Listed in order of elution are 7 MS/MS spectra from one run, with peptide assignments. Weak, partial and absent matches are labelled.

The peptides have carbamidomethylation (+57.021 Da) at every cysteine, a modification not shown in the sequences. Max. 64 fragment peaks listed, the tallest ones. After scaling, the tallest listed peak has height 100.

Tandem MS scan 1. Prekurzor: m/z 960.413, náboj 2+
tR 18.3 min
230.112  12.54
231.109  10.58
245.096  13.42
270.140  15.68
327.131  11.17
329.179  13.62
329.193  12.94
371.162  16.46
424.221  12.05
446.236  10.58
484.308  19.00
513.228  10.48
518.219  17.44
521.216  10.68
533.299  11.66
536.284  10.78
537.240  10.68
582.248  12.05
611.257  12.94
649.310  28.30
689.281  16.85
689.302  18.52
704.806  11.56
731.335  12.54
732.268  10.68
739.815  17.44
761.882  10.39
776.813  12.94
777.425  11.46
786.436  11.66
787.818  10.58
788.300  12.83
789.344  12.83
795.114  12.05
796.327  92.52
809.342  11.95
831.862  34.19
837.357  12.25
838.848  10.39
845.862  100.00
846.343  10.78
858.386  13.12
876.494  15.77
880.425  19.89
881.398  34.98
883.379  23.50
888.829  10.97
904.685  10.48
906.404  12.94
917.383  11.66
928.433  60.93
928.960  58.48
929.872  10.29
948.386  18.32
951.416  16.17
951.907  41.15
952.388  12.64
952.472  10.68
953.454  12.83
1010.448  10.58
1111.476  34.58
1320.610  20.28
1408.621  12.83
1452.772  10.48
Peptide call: KYEDICPSTHNMDVPN [0.40]; or none of these [0.60]
What each peak is:
845.862	b14^2
796.327	b13^2
951.907	prec-17^2
1111.476	y10
649.310	b5
689.302	y6
518.219	b4-18
951.416	prec-18^2
329.179	y3
906.404	b7
230.112	y2
837.357	b14-17^2
809.342	b6
537.240	int(PSTHN)
787.818	b13-17^2

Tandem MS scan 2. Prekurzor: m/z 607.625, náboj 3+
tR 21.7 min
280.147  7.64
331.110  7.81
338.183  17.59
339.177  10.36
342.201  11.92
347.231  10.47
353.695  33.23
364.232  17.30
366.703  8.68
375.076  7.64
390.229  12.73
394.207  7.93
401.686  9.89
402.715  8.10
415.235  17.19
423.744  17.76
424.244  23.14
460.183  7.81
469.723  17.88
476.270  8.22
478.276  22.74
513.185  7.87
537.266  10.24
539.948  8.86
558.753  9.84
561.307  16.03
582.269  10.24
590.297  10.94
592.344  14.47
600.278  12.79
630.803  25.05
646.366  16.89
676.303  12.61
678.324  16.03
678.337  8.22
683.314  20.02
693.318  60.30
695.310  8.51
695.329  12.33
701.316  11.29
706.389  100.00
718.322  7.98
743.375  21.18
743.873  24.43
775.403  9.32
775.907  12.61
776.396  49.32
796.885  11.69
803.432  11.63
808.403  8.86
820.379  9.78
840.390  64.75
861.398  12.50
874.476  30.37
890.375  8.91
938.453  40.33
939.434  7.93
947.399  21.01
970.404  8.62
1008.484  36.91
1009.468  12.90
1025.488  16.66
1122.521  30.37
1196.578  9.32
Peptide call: VELLHNPAFCSM(diox)ATAK [0.80]; or none of these [0.20]
What each peak is:
706.389	b6
353.695	b6^2
874.476	b8
478.276	int(LLHN)
947.399	y8
364.232	int(LLH)
592.344	b5
390.229	y4
861.398	y15^2
342.201	b3
796.885	y14^2
803.432	b7

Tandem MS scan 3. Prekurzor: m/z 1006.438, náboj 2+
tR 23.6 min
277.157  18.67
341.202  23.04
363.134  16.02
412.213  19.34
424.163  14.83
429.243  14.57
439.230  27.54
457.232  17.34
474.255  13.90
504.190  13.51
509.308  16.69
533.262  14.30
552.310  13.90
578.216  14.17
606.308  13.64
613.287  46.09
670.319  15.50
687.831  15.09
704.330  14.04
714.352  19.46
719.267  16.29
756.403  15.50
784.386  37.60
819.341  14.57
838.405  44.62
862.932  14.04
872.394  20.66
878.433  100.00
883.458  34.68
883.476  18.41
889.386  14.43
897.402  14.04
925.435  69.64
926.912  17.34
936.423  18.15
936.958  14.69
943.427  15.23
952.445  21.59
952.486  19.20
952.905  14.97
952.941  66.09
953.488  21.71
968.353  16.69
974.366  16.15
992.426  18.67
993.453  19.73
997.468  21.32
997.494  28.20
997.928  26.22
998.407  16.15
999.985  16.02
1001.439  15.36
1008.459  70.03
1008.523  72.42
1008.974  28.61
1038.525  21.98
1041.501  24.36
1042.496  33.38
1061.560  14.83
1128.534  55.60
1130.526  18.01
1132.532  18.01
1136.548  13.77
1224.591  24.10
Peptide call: FSGW(diox)YDADLSPAGHEEAK [0.35]; or none of these [0.65]
What each peak is:
925.435	y9
613.287	y5
838.405	y8
997.928	prec-17^2
1224.591	y12
1038.525	y10
974.366	b8
670.319	y6
889.386	y16^2

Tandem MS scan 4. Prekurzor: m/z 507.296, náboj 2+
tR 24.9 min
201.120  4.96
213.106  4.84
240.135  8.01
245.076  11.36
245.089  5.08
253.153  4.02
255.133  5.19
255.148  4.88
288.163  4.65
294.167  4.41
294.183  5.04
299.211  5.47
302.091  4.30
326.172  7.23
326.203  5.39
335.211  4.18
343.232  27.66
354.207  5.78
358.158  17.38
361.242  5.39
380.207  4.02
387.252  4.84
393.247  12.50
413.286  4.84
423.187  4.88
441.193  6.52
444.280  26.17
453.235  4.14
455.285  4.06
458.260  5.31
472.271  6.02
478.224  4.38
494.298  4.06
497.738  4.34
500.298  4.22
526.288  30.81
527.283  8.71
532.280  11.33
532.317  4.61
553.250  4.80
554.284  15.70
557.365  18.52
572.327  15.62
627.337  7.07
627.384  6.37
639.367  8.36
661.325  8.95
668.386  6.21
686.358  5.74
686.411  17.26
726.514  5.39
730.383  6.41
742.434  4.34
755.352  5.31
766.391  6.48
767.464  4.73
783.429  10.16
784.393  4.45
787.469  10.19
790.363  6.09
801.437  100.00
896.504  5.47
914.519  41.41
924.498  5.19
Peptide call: VLDELTLT(-h2o)K [0.50]; or VLDELT(-h2o)LTK [0.40]
Protein match: Keratin, type I cytoskeletal 10 (KRT10, P13645)
What each peak is (top candidate):
801.437	y7
914.519	y8
343.232	y3
444.280	y4
557.365	y5
358.158	int(LDE)
686.411	y6
245.076	int(DE)
783.429	y7-18
668.386	y6-18
896.504	y8-18
326.203	y3-17

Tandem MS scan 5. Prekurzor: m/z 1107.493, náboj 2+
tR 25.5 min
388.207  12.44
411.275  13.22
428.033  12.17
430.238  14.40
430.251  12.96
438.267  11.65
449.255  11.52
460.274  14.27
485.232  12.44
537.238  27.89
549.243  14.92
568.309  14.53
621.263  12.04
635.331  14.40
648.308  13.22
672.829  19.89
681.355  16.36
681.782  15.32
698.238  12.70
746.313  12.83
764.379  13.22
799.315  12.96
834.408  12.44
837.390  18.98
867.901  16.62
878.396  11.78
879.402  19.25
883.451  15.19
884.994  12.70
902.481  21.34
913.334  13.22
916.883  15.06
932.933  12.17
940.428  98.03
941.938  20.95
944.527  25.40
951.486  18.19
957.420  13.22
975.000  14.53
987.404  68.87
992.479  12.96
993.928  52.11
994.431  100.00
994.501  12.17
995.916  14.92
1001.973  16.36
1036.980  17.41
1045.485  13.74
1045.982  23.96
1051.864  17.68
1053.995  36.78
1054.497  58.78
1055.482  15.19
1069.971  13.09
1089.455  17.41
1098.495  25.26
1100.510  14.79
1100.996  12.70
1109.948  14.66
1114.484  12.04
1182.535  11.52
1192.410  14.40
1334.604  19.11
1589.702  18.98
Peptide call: NLPIENTTDCLSTM(diox)ASVCR [0.35]; or none of these [0.65]
What each peak is:
994.431	y17^2 iso1
993.928	y17^2
1098.495	prec-18^2
681.355	b6
883.451	b8
764.379	b7-18
438.267	b4

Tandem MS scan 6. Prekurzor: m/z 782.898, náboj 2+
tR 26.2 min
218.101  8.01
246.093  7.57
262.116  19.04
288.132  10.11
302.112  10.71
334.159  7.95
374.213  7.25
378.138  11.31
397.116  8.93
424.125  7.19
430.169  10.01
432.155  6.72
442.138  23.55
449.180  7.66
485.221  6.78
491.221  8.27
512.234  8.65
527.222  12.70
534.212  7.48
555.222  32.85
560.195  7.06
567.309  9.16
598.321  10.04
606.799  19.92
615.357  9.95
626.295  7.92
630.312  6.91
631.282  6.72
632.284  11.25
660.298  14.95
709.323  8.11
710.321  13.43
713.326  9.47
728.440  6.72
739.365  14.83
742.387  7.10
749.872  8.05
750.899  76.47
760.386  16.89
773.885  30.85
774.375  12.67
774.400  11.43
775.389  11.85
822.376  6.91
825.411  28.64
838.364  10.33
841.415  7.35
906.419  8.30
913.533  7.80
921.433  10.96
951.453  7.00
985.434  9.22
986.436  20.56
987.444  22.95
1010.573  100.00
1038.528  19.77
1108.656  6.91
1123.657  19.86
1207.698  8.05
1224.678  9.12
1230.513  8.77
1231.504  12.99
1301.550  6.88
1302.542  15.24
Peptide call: (fo)-HEM(ox)LPANLIQAQR [0.85]; or none of these [0.15]
Mods: formylation on the N-terminus and oxidation on M3; Molecular formula: C66H109N21O21S; Calculated mass: 1563.7828 Da; Explained intensity: 37%; Protein match: 6-phosphogluconate dehydrogenase, decarboxylating (Pgd, Q9DCD0)
What each peak is:
1010.573	y9
750.899	prec-64^2
555.222	b4
773.885	prec-18^2
442.138	b3
1123.657	y10
378.138	b3-64
615.357	y5
491.221	b4-64
374.213	y3
424.125	b3-18
728.440	y6

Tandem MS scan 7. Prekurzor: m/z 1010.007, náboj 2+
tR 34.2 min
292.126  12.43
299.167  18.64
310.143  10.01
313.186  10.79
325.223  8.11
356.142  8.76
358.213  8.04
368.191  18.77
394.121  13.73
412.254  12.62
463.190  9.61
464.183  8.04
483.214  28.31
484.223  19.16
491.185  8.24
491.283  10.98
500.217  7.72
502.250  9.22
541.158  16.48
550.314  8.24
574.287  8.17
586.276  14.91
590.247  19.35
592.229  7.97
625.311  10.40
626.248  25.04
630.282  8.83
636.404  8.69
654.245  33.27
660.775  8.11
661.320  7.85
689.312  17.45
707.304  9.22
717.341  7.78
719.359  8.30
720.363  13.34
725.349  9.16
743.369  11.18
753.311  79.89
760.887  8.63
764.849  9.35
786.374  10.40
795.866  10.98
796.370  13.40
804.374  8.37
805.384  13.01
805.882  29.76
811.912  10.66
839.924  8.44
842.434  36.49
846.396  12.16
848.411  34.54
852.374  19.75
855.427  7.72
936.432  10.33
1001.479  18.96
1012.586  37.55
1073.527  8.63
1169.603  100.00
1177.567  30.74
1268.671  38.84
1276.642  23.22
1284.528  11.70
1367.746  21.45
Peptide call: (pyro)-EKGADFLVTEVENGGSLGSK [0.35]; or none of these [0.65]
What each peak is:
842.434	b8
848.411	y9
1177.567	y12
483.214	b5
1276.642	y13
1001.479	prec-17^2
368.191	b4
743.369	b7
491.283	y5
725.349	b7-18
630.282	b6
719.359	y8

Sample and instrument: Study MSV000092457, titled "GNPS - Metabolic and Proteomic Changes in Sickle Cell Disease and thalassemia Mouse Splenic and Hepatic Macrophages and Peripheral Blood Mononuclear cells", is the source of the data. This sample is of Mus musculus origin. The study asks how macrophage metabolism and proteome are reprogrammed in two mouse models of beta-globin disorders: Berkeley sickle cell mice (Berk-ss) and beta-thalassemia mice (Hbbth3/+). Both are compared with background C57BL6/J mice. Spleen macrophages, liver macrophages and peripheral blood mononuclear cells were profiled by metabolomics and proteomics. Conditions of this sample: material: spleen macrophages; health: beta-thalassemia; genotype: Hbbth3/+ (heterozygous beta1/beta2 globin deletion). The protease here was trypsin. Source instrument: timsTOF Pro 2.